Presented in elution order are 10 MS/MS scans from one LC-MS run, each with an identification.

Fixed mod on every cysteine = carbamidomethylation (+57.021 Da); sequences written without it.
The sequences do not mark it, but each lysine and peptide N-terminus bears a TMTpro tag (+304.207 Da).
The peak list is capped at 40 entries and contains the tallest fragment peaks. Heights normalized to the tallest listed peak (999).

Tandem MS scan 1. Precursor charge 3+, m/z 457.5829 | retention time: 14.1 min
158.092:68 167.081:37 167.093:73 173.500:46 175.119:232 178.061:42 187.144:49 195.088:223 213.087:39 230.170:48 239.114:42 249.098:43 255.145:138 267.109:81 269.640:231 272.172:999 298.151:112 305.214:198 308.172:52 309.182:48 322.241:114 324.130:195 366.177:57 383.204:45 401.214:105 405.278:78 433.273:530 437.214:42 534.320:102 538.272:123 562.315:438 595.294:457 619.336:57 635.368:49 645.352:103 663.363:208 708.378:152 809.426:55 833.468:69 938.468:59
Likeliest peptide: QETLGHEPR - firm
Annotated peaks: y2 = 272.172, b1 = 433.273, y5 = 595.294, b2 = 562.315, y1 = 175.119, y4^2 = 269.640, int. GH = 195.088, b3 = 663.363, intact tag = 305.214, int. GHE = 324.130, y6 = 708.378, y2-NH3 = 255.145, y4 = 538.272, y5^2 = 298.151, y3 = 401.214, b3-H2O = 645.352, a2 = 534.320, int. HE = 267.109, a1 = 405.278, int. GH-CO = 167.093, b5 = 833.468, y1-NH3 = 158.092, y8 = 938.468, y7 = 809.426, int. LGH = 308.172, a3 = 635.368, y3-H2O = 383.204, int. HE-H2O = 249.098, int. LGHE = 437.214, int. HE-CO = 239.114

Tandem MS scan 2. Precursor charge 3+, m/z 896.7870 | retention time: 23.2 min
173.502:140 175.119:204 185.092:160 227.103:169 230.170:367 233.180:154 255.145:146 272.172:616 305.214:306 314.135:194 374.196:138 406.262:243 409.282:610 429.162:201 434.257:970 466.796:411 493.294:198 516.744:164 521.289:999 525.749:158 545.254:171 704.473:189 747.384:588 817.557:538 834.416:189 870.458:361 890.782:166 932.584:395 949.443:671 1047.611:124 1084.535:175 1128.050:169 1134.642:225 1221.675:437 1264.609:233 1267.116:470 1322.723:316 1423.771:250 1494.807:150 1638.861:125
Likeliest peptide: ESPESDTGSATTSSDDIKPR - firm
Annotated peaks: b2 = 521.289, b1 = 434.257, b6 = 949.443, y2 = 272.172, y4^2 = 409.282, b4 = 747.384, y4 = 817.557, y8 = 1221.675, y5^2 = 466.796, y5 = 932.584, y14^2 = 870.458, y9 = 1322.723, intact tag = 305.214, y10 = 1423.771, a1 = 406.262, y7 = 1134.642, y1 = 175.119, int. PESD = 429.162, a2 = 493.294, int. SPE = 314.135, y3 = 704.473, b5 = 834.416, y18^2 = 1084.535, int. PE = 227.103, y19^2 = 1128.050, prec-H2O^3 = 890.782, int. SP = 185.092, y11 = 1494.807, y2-NH3 = 255.145, y13 = 1638.861, y6 = 1047.611

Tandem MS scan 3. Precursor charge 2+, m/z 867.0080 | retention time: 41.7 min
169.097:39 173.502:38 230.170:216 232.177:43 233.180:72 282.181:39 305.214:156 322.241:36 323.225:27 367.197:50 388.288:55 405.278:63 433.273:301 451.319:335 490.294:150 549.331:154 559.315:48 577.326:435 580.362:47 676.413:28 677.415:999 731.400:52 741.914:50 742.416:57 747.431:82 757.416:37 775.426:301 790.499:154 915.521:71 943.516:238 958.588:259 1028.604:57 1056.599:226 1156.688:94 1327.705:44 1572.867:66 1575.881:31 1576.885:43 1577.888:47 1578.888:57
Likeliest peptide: QGSPTPALPEK - firm
Annotated peaks: y3 = 677.415, b3 = 577.326, y1 = 451.319, b1 = 433.273, b5 = 775.426, y6 = 958.588, b7 = 943.516, b8 = 1056.599, intact tag = 305.214, a3 = 549.331, y4 = 790.499, b2 = 490.294, y8 = 1156.688, a5 = 747.431, a7 = 915.521, a1 = 405.278, a8 = 1028.604, int. PTPA = 367.197, b3-H2O = 559.315, y2 = 580.362, int. PAL = 282.181, int. PA = 169.097, b5-H2O = 757.416

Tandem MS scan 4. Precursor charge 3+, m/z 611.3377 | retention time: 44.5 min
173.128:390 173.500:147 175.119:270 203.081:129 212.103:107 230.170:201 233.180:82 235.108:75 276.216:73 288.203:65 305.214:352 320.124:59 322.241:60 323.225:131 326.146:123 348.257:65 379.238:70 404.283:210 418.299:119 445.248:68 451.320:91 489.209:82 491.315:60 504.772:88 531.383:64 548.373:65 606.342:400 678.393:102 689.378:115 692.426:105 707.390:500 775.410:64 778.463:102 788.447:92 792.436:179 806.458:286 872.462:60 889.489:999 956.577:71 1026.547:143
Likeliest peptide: VSDTVHPNNYLIR - firm
Annotated peaks: y7 = 889.489, b4 = 707.390, b3 = 606.342, intact tag = 305.214, b5 = 806.458, y1 = 175.119, b1 = 404.283, y6 = 792.436, y8 = 1026.547, int. PNN = 326.146, b4-H2O = 689.378, int. PN = 212.103, y5 = 678.393, a5 = 778.463, b5-H2O = 788.447, int. PNNY = 489.209, y7^2 = 445.248, y2 = 288.203, y6-NH3 = 775.410, y7-NH3 = 872.462, b2 = 491.315

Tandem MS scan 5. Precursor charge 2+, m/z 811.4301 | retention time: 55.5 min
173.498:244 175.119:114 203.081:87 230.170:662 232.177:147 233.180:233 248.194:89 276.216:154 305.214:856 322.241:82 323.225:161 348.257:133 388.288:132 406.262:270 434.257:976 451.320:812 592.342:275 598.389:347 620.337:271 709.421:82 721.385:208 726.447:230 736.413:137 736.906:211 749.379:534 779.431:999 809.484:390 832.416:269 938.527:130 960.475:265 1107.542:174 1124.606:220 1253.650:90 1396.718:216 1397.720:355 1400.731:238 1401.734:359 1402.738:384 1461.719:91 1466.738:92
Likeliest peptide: EWEM[+15.9949]QFK - firm
Annotated peaks: prec-CH4SO^2 = 779.431, b1 = 434.257, intact tag = 305.214, y1 = 451.320, b3 = 749.379, y4-CH4SO = 809.484, y2 = 598.389, a2 = 592.342, b2 = 620.337, a1 = 406.262, b4-CH4SO = 832.416, b5-CH4SO = 960.475, y3 = 726.447, y6-CH4SO = 1124.606, a3 = 721.385, b6-CH4SO = 1107.542, y5-CH4SO = 938.527, y3-NH3 = 709.421

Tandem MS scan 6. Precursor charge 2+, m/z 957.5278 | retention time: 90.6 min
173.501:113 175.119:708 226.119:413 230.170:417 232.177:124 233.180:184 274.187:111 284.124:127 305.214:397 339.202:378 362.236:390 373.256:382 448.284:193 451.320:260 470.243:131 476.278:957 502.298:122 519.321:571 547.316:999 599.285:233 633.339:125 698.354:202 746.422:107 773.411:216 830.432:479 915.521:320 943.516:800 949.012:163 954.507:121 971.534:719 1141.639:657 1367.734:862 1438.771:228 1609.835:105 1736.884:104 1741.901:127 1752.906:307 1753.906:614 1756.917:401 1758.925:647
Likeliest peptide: GNAPEGLPQLMEVVR - firm
Annotated peaks: b3 = 547.316, b2 = 476.278, y12 = 1367.734, b7 = 943.516, y8 = 971.534, y1 = 175.119, y10 = 1141.639, a3 = 519.321, b6 = 830.432, int. PQ = 226.119, intact tag = 305.214, b1 = 362.236, y3 = 373.256, int. LPQ = 339.202, a7 = 915.521, int. PQLME = 599.285, y13 = 1438.771, b5 = 773.411, int. PQLMEV = 698.354, a2 = 448.284, prec-NH3^2 = 949.012, int. PQLM = 470.243, int. PEG = 284.124, y5 = 633.339, y4 = 502.298, y8-NH3 = 954.507, y2 = 274.187, y6 = 746.422

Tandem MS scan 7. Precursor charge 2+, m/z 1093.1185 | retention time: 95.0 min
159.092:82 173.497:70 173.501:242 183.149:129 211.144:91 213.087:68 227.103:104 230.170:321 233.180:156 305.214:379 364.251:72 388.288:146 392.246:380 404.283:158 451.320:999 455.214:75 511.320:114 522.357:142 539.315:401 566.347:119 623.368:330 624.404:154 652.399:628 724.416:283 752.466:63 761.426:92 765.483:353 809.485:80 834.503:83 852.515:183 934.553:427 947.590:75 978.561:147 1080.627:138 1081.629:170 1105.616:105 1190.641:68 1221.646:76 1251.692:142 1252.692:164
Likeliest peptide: SFLLSLDGNPLTGDK - firm
Annotated peaks: y1 = 451.320, b3 = 652.399, y6 = 934.553, b2 = 539.315, b1 = 392.246, intact tag = 305.214, b4 = 765.483, y3 = 623.368, y4 = 724.416, b5 = 852.515, b7+i = 1081.629, b9+i = 1252.692, a3 = 624.404, b9 = 1251.692, b7 = 1080.627, int. PL-CO = 183.149, y2 = 566.347, a2 = 511.320, y8 = 1105.616, int. PL = 211.144, b5-H2O = 834.503, b6-H2O = 947.590, a1 = 364.251

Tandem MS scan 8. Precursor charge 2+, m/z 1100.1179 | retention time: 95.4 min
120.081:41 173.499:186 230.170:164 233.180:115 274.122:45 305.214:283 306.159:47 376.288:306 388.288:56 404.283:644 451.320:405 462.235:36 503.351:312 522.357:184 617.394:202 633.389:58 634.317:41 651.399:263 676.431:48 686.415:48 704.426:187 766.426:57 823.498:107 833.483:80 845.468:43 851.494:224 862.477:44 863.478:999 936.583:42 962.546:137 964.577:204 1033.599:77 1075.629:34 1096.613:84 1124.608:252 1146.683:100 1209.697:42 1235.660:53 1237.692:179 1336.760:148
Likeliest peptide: VVNSFLCLVPDEAK - firm
Annotated peaks: y5 = 863.478, b1 = 404.283, y1 = 451.320, b2 = 503.351, a1 = 376.288, intact tag = 305.214, y3 = 651.399, b7 = 1124.608, b5 = 851.494, b6 = 964.577, b3 = 617.394, b4 = 704.426, y2 = 522.357, b8 = 1237.692, b9 = 1336.760, y6 = 962.546, a5 = 823.498, a7 = 1096.613, b5-H2O = 833.483, y3-H2O = 633.389, y4 = 766.426, y8 = 1235.660, b4-H2O = 686.415, a4 = 676.431, int. LC = 274.122, y5-H2O = 845.468, a6 = 936.583, a8 = 1209.697, F immonium = 120.081, int. NSFL = 462.235, y7 = 1075.629

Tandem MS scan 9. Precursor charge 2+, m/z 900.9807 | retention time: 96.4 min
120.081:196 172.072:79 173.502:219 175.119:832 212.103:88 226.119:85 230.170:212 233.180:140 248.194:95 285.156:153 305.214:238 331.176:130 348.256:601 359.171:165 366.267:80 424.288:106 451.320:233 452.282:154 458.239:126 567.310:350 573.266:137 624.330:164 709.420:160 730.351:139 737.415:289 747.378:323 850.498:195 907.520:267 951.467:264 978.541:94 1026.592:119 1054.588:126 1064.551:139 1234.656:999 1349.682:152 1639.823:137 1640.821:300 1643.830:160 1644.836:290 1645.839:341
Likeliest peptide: FDGLLGFPGGFVDR - firm
Annotated peaks: y12 = 1234.656, y1 = 175.119, b2 = 567.310, y7 = 747.378, b4 = 737.415, b6 = 907.520, y9 = 951.467, intact tag = 305.214, F immonium = 120.081, b5 = 850.498, int. GFPG = 359.171, b3 = 624.330, a4 = 709.420, b1 = 452.282, y13 = 1349.682, y7-NH3 = 730.351, y10 = 1064.551, int. PGGFVD = 573.266, int. PGGFV = 458.239, b7 = 1054.588, a7 = 1026.592, a1 = 424.288, int. PGG = 212.103

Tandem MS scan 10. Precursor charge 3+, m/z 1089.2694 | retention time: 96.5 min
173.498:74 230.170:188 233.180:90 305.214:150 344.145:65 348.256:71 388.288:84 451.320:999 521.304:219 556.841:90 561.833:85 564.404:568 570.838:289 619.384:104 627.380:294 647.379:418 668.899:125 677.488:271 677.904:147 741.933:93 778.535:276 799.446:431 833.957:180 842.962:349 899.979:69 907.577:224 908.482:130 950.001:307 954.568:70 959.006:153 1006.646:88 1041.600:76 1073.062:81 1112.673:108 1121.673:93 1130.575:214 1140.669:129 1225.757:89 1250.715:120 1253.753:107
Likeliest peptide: RGEPPLSVLTQDSMTVEDVETLIK - firm
Annotated peaks: y1 = 451.320, y2 = 564.404, b12^2 = 799.446, b3 = 647.379, b13^2 = 842.962, b15-H2O^2 = 950.001, b9^2 = 627.380, b8^2 = 570.838, y4 = 778.535, y3 = 677.488, y5 = 907.577, b7^2 = 521.304, b18^2 = 1130.575, b13-H2O^2 = 833.957, b15^2 = 959.006, intact tag = 305.214, b10^2 = 677.904, b14^2 = 908.482, b8 = 1140.669, b10-H2O^2 = 668.899, y8 = 1250.715, a8 = 1112.673, b9 = 1253.753, a3 = 619.384, b11^2 = 741.933, y7 = 1121.673, a9 = 1225.757, y6 = 1006.646, b8-H2O^2 = 561.833, b17^2 = 1073.062, b7 = 1041.600, b6 = 954.568, int. VED = 344.145

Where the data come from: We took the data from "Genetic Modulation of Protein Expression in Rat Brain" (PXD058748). Source species: Rattus norvegicus. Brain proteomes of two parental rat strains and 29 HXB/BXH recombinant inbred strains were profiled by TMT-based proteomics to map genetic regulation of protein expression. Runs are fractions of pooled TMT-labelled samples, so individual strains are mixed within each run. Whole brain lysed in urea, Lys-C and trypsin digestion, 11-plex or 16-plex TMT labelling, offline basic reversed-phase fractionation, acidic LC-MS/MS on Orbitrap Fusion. Experimental condition: material: whole brain. The protease here was trypsin. The instrument in this experiment was Orbitrap Fusion; ions were fragmented by HCD.